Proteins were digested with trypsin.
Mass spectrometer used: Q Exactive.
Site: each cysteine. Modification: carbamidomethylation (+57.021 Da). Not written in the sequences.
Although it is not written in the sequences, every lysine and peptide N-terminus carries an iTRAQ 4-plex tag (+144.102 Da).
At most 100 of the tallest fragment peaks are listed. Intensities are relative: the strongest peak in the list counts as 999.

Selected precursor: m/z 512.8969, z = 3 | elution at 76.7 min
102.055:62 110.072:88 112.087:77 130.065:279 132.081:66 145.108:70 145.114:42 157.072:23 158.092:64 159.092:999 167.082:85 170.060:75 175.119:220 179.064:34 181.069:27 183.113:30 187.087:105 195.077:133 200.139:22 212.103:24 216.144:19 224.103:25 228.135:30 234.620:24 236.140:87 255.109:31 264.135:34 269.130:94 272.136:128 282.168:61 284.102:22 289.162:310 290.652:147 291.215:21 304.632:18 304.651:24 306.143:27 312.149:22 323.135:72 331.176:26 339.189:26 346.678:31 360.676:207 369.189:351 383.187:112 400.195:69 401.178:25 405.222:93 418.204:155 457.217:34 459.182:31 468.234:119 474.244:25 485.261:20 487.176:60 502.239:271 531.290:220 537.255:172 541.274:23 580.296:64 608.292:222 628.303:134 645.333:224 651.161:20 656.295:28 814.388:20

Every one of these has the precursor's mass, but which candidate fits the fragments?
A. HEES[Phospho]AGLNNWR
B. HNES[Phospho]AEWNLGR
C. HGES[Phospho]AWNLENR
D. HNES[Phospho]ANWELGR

Answer: C, HGES[Phospho]AWNLENR. Matching b and y ions: 2 for A, 2 for B, 9 for C and 2 for D.

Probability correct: 0.99
Interpreted peaks:
102.055  E immonium
110.072  H immonium
112.087  R-NH3 immonium
145.108  cleaved tag
158.092  y1-NH3
159.092  W immonium
175.119  y1
200.139  internal-NL-CO
228.135  internal-NL
234.620  b3^2+
269.130  b4-H3PO4^2+
272.136  y2-NH3
282.168  b1
289.162  y2
304.651  b5-H3PO4^2+
339.189  b2
400.195  y3-H2O
401.178  y3-NH3
418.204  y3
468.234  b3
531.290  y4
537.255  b4-H3PO4
608.292  b5-H3PO4
628.303  y5-NH3
645.333  y5
814.388  y6-NH3